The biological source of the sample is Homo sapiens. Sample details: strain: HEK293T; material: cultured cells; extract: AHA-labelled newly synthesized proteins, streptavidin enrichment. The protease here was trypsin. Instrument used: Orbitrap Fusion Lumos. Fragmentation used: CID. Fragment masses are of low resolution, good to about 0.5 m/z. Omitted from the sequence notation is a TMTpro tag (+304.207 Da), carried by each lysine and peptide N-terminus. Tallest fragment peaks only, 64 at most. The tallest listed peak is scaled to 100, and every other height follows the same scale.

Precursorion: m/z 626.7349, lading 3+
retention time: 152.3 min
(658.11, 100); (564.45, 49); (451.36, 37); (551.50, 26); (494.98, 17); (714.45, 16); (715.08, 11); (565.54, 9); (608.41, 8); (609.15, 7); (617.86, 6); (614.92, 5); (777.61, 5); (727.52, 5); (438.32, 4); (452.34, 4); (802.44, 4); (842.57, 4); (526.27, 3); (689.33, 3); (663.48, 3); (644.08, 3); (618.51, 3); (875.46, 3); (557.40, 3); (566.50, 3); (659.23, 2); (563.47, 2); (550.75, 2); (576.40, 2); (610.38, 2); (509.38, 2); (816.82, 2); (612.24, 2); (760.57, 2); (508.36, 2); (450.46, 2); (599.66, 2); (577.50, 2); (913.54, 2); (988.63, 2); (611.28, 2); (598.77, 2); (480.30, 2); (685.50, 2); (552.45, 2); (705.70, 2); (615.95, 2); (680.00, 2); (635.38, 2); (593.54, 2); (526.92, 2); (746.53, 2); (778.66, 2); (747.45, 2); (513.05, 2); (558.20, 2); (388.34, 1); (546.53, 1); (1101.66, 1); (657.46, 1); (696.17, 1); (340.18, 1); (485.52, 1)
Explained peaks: 451.36 = y1 +K, 564.45 = y2 +L, 663.48 = y3 +V, 777.61 = y4 +N, 618.51 = b3 +TVL, 875.46 = b5 +QE, 438.32 = b5++, 494.98 = b6++ +L, 551.50 = b7++ +I, 608.41 = b8++ +N, 658.11 = b9++ +V, 714.45 = b10++ +L, 760.57 = y4-NH3, 452.34 = y1 isotope, 565.54 = y2 isotope, 778.66 = y4 isotope
Ranking: {"TVLQELINVLK": 0.99}
PTMs: only the fixed ones | Error: -1.0 ppm | Matched intensity: 70% | Cleavages seen: 7 of 10 | From protein: Kinesin-like protein KIF11 (KIF11, P52732) | Position in protein: 619-629 | Residues whose order the peaks leave open: T1-L3, Q4-E5